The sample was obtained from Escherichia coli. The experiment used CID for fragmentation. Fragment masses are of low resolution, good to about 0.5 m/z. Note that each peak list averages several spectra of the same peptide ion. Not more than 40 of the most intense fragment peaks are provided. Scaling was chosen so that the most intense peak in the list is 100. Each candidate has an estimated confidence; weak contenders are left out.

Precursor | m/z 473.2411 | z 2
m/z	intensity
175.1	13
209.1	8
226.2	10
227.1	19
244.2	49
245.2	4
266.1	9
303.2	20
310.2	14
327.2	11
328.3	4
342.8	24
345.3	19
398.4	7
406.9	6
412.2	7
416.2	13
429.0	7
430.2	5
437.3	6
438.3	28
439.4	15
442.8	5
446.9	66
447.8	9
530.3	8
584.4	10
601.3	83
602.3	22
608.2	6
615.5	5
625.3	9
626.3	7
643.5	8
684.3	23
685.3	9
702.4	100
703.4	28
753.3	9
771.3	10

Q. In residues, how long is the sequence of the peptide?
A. It has 8 residues.

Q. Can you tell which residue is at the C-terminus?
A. Arginine, written R.

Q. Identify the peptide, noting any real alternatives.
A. DQTQGLQR, confident, 99%

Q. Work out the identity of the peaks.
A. 175.1 = y1, 226.2 = b2-H2O, 227.1 = b2-NH3, 244.2 = b2, 303.2 = y2, 327.2 = b3-H2O, 342.8 = y6-H2O^2+, 406.9 = y7-H2O^2+, 416.2 = y3, 530.3 = b5, 601.3 = y5, 602.3 = y5 M+1, 625.3 = b6-H2O, 643.5 = b6, 702.4 = y6, 703.4 = y6 M+1, 753.3 = b7-H2O, 771.3 = b7

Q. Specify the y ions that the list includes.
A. y1, y2, y3, y5 and y6.

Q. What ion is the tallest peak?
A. For m/z 702.4, the assignment is y6: the last 6 residues (TQGLQR), charge 1+.